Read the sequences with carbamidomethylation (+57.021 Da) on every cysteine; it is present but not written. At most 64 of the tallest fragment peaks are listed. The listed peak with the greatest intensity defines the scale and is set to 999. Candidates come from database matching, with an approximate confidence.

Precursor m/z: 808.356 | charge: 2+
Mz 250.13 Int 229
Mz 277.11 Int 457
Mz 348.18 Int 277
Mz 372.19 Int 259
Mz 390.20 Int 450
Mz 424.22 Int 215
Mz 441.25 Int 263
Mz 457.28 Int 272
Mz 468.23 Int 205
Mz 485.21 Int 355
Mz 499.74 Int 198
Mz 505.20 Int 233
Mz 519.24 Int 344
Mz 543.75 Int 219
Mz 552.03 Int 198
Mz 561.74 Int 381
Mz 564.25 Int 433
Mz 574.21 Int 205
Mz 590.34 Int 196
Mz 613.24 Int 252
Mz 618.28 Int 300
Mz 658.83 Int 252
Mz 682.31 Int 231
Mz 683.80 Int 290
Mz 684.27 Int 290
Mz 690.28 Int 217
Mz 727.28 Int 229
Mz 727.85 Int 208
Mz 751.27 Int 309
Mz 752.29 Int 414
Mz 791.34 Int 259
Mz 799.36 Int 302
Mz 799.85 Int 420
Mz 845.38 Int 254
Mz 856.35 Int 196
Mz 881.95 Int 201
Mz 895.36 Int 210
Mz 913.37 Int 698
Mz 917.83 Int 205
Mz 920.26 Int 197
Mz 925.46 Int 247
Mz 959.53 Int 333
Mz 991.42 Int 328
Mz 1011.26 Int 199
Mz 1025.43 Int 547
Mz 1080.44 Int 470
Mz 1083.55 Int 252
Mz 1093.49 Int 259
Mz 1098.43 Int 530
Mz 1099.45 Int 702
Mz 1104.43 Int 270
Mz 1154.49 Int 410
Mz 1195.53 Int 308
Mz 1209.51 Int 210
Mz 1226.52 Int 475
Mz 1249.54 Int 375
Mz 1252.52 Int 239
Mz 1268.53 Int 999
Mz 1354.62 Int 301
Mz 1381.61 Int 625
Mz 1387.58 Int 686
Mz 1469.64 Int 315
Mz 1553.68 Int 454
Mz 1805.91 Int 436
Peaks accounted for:
m/z 348.18: y3
m/z 372.19: b3-H2O
m/z 390.20: b3
m/z 613.24: y5
m/z 799.36: b8-H2O
m/z 799.85: precursor-NH3++
m/z 856.35: y7
m/z 895.36: y8-H2O
m/z 913.37: y8
m/z 1080.44: y10-H2O
m/z 1098.43: y10
m/z 1099.45: y10 isotope
m/z 1154.49: b10
m/z 1226.52: y11
m/z 1268.53: b11
m/z 1381.61: b12
m/z 1469.64: y13-NH3
What it could be:
#1 EFIQGQGGWENLES, carrying a sodium ion in place of a proton (+21.982 Da) at an undetermined site | 90%
Protein match: Bcl-2-like protein 15 (Bcl2l15, Q08ED0)
Protein's organism: Mus musculus

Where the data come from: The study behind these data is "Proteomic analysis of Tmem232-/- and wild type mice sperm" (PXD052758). The biological source of the sample is Mus musculus. Sample conditions: material: sperm from caudal epididymis; time: 8 weeks old; multiplexed genotypes: Tmem232 knockout and wild type. The proteins had been digested by trypsin. Measurements were performed with timsTOF Pro as the instrument. These are deconvoluted peaks, so an ion of higher charge, the precursor included, can appear at its 1+ m/z.